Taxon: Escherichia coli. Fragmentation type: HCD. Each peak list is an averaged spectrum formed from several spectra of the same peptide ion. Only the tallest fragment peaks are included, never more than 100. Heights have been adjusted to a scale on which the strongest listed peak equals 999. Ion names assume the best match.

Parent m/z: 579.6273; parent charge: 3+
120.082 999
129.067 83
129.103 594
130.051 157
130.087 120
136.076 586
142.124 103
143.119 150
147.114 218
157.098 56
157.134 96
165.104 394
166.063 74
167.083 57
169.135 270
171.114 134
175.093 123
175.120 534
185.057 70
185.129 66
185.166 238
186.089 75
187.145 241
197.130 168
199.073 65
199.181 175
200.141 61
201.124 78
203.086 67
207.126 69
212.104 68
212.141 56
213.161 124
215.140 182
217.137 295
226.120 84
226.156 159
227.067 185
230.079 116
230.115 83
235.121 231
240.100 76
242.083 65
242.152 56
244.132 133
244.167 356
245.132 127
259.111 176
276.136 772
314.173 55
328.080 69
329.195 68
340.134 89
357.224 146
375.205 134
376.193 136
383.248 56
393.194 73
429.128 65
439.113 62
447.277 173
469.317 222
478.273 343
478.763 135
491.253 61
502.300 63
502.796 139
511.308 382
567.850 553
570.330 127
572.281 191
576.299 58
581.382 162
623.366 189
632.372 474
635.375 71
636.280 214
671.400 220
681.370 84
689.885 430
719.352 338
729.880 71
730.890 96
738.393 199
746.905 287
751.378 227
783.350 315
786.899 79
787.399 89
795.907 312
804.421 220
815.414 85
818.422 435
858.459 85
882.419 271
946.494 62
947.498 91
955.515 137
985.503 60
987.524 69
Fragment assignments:
- 175.120: y1
- 383.248: y6++
- 447.277: y7++
- 511.308: y8++
- 567.850: y9++
- 632.372: y10++
- 689.885: y11++
- 746.905: y12++
- 804.421: y13++
- 130.051: b1
- 635.375: y5-NH3
- 502.796: y8-NH3++
- 623.366: y10-H2O++
- 681.370: y11-NH3++
- 738.393: y12-NH3++
- 795.907: y13-NH3++
- 227.067: b2-H2O
Plausible peptides: {"(ac)-SDNDELQQIAHLRR": 0.99}
Modifications: acetylation on the N-terminus; Chemical formula: C71H117N25O26; Share of listed intensity explained: 24%; Bond coverage: 9 of 13; Protein: Pyridoxine/pyridoxamine 5'-phosphate oxidase (pdxH, P0AFI7); Order not shown by the fragments: I9-R13